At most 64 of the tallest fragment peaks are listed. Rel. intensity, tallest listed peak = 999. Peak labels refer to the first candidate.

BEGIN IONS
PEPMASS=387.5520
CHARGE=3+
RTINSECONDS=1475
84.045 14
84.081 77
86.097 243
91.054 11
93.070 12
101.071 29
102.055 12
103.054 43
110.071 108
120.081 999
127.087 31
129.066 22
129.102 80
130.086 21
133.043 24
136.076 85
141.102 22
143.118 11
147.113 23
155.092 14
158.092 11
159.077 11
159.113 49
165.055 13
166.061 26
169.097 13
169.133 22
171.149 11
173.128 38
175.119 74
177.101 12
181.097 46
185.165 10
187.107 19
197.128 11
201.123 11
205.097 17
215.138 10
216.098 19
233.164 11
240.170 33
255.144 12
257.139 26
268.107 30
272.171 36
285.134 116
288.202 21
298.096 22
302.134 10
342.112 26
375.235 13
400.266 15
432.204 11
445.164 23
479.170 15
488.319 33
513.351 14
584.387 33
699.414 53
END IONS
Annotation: 84.08 (imm K-17), 86.10 (imm L/I), 101.07 (int(GA-28)), 120.08 (imm F), 129.07 (int(GA)), 158.09 (y1-17), 159.08 (int(AS)), 159.11 (int(SV-28)), 169.10 (int(SV-18)), 175.12 (y1), 177.10 (a2), 187.11 (int(SV)), 205.10 (b2), 216.10 (int(GAS)), 255.14 (y2-17), 272.17 (y2), 302.13 (int(SVD)), 400.27 (y3), 513.35 (y4), 584.39 (y5), 699.41 (y6)
Interpretation: FGASVDALKPR
Estimated confidence: 0.99
Calculated mass: 1159.6350 Da
Error: -0.7 ppm
Cleavages seen: 7 of 10

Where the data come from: Digest: trypsin. The fragments were produced by HCD.